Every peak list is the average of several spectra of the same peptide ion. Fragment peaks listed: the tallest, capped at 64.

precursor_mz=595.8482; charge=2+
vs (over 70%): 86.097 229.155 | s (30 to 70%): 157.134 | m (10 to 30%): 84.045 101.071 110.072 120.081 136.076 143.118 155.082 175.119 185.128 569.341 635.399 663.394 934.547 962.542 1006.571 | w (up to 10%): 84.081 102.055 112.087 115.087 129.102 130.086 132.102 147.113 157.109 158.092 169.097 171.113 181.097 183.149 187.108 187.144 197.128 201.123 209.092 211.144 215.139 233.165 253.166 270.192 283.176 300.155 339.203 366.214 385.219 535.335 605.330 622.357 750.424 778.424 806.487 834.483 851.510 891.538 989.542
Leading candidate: ALDIRPPAQPL
Probability: 99%
Modified residues: none | Share of listed intensity explained: 62% | Protein match: Outer membrane protein assembly factor BamC (bamC, P0A903) | Residues: 79-89 | Organism: Escherichia coli | Order not fixed by the main ion series: A1-L2, I4-R5, P6-A8
Ions assigned:
* 84.05 = imm. Q-NH3
* 86.10 = imm. L/I
* 101.07 = imm. Q
* 112.09 = imm. R-NH3
* 132.10 = y1
* 157.13 = a2
* 169.10 = int PA
* 185.13 = b2
* 211.14 = y2-H2O
* 229.16 = y2
* 270.19 = int IR
* 300.16 = b3
* 339.20 = y3-H2O
* 385.22 = int DIR
* 569.34 = b5
* 605.33 = y6-NH3
* 622.36 = y6
* 806.49 = a8
* 834.48 = b8
* 891.54 = y8
* 934.55 = a9
* 962.54 = b9
* 989.54 = y9-NH3
* 1006.57 = y9

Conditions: The sample is from Escherichia coli. The peptide ions were fragmented by HCD.